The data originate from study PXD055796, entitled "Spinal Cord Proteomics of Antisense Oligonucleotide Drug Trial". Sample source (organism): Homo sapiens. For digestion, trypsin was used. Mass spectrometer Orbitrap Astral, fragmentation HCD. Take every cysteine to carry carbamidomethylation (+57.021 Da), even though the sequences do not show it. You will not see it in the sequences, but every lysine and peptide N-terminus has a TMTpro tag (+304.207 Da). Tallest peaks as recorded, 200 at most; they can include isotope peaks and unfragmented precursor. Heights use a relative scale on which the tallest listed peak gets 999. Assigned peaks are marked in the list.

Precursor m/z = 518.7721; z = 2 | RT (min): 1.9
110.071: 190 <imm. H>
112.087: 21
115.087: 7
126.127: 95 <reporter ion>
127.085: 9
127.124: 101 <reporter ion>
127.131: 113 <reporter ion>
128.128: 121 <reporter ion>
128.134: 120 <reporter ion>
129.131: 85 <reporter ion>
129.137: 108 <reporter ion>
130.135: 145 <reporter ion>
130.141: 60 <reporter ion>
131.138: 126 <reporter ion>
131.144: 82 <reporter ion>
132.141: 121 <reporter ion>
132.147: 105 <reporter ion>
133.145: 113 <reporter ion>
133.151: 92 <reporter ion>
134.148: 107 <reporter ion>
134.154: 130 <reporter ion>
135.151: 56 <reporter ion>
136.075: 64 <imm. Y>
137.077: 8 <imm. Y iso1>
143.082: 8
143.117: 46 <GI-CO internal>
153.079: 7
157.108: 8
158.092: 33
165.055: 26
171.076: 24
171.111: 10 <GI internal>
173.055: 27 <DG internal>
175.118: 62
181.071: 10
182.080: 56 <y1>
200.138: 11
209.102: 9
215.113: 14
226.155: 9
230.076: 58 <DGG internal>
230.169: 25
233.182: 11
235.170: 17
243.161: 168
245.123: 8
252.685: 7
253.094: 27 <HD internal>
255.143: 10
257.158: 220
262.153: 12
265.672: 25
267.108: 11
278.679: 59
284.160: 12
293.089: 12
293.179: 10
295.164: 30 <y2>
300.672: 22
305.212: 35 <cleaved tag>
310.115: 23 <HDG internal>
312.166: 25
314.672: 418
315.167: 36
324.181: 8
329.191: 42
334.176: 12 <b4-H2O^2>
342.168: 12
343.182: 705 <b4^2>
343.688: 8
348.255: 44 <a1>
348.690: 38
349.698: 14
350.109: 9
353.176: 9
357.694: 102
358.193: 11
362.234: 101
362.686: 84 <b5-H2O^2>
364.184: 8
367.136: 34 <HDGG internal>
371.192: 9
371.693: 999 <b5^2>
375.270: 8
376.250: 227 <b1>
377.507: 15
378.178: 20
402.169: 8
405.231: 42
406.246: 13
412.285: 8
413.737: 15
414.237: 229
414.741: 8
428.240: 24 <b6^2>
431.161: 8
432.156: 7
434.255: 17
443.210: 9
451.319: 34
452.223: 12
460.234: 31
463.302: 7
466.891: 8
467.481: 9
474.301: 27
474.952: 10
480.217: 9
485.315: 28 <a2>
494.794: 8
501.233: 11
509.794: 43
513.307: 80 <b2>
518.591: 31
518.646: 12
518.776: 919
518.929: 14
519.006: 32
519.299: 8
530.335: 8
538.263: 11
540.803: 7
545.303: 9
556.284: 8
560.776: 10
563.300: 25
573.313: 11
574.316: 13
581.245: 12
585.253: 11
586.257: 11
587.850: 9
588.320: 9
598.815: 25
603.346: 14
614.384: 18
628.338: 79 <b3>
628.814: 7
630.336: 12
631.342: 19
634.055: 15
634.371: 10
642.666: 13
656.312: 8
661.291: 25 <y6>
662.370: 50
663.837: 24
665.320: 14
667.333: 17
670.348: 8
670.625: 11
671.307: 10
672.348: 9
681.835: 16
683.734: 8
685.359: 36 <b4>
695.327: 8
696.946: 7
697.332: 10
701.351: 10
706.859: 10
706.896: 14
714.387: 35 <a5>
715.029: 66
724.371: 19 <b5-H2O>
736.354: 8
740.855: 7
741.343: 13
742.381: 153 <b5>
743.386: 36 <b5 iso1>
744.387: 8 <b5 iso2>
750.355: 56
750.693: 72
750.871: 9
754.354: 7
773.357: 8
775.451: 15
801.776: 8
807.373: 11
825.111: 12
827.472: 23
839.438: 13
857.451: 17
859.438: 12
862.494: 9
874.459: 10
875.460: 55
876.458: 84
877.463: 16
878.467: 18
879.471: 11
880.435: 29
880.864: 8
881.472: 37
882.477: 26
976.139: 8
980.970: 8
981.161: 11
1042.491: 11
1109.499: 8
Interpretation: AHDGGIY
Confidence: 95%
Other possibilities: none in contention
Modifications: only the fixed ones | Precursor error: -1.3 ppm | Cleavages seen: 6 of 6 | Species: Homo sapiens